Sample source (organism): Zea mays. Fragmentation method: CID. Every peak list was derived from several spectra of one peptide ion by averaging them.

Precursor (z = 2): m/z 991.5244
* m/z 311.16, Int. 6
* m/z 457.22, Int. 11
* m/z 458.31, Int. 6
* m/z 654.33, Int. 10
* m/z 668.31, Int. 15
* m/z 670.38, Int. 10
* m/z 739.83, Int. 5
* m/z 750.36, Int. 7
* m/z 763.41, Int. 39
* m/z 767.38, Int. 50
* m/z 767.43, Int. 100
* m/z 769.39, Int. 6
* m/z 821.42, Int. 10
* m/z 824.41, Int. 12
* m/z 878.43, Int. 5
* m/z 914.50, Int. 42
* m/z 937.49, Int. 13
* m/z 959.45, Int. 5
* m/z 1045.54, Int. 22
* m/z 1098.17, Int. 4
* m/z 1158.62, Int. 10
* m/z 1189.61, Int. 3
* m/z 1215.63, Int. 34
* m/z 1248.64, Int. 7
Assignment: LLDDPNVGLMFPPDAIVR
Certainty: 0.99
Fragment assignments:
* m/z 311.16, Int. 6 [internal-PNV]
* m/z 457.22, Int. 11 [b4]
* m/z 458.31, Int. 6 [y4]
* m/z 654.33, Int. 10 [none]
* m/z 668.31, Int. 15 [b6]
* m/z 670.38, Int. 10 [y6]
* m/z 739.83, Int. 5 [none]
* m/z 750.36, Int. 7 [b7-NH3]
* m/z 763.41, Int. 39 [y14^2+]
* m/z 767.38, Int. 50 [b7]
* m/z 767.43, Int. 100 [y7]
* m/z 769.39, Int. 6 [none]
* m/z 821.42, Int. 10 [none]
* m/z 824.41, Int. 12 [b8]
* m/z 878.43, Int. 5 [y16^2+]
* m/z 914.50, Int. 42 [y8]
* m/z 937.49, Int. 13 [b9]
* m/z 959.45, Int. 5 [none]
* m/z 1045.54, Int. 22 [y9]
* m/z 1098.17, Int. 4 [none]
* m/z 1158.62, Int. 10 [y10]
* m/z 1189.61, Int. 3 [none]
* m/z 1215.63, Int. 34 [none]
* m/z 1248.64, Int. 7 [none]